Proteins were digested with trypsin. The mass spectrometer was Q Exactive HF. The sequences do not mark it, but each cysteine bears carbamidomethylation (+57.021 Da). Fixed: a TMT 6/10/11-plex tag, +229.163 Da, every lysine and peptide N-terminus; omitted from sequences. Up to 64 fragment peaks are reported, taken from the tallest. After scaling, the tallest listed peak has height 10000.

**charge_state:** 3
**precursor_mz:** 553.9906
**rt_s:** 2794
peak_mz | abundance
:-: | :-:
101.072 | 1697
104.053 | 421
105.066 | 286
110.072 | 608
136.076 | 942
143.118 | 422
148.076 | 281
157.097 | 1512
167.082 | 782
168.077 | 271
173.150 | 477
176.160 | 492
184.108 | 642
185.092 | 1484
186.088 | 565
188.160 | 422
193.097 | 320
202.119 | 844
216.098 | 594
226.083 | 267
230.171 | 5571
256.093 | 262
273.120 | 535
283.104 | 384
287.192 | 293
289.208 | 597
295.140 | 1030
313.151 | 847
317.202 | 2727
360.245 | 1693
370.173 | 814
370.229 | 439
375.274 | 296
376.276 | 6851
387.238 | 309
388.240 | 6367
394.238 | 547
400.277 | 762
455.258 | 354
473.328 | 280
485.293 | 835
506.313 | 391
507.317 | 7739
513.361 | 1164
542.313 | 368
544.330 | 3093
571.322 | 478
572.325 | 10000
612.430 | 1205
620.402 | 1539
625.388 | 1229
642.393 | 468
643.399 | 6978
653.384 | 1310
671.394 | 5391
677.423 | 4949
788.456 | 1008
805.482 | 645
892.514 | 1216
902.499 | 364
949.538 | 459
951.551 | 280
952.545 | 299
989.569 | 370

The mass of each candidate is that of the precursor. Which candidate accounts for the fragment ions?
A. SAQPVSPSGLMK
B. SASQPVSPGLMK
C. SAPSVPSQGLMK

C
Matched b and y ions by option: 6 for A, 6 for B and 12 for C.

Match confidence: very strong
Peak assignments: 101.072 -> imm Q; 104.053 -> imm M; 157.097 -> int. PS-CO; 167.082 -> int. PS-H2O; 185.092 -> int. PS; 186.088 -> int. QG; 216.098 -> int. SQ; 230.171 -> cleaved tag; 273.120 -> int. SQG; 289.208 -> a1+; 295.140 -> int. PSQ-H2O; 313.151 -> int. PSQ; 317.202 -> b1+; 360.245 -> a2+; 370.173 -> int. PSQG; 370.229 -> b2-H2O+; 376.276 -> y1+; 388.240 -> b2+; 485.293 -> b3+; 507.317 -> y2+; 544.330 -> a4+; 572.325 -> b4+; 620.402 -> y3+; 643.399 -> a5+; 653.384 -> b5-H2O+; 671.394 -> b5+; 677.423 -> y4+; 788.456 -> y5-NH3+; 805.482 -> y5+; 892.514 -> y6+; 989.569 -> y7+